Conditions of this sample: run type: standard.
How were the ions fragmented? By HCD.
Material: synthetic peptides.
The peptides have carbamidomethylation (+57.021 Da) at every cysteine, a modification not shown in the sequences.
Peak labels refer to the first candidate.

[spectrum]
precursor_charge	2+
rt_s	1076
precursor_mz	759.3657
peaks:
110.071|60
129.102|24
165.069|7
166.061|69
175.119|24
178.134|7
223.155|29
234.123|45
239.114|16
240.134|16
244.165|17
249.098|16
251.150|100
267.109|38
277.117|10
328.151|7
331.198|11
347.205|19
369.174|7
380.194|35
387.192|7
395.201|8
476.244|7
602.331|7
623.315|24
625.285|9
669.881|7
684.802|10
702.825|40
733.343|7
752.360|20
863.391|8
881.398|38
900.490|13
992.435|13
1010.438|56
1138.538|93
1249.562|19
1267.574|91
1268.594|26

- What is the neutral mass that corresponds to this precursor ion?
  1516.717 Da, the result of (m/z minus 1.00728) times 2.

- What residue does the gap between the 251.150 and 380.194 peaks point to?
  Taking the difference yields 129.044, in agreement with glutamate (E), residue mass 129.043.

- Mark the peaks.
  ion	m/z
y1	175.119
y3	347.205
y4	476.244
y5	623.315
y6	752.360
y7	881.398
y8	1010.438
y9	1138.538
y10	1267.574
y11^2	702.825
b2	251.150
b3	380.194
y7-H2O	863.391
y8-H2O	992.435
y10-H2O	1249.562
y10-H2O^2	625.285
a2	223.155
internal-HE-CO	239.114
internal-HE-H2O	249.098
internal-HE	267.109
internal-EF	277.117
internal-HEK	395.201
immonium H	110.071

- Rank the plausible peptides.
  IHEKEEEFEATR
Reliability: 0.99
Not ruled out: none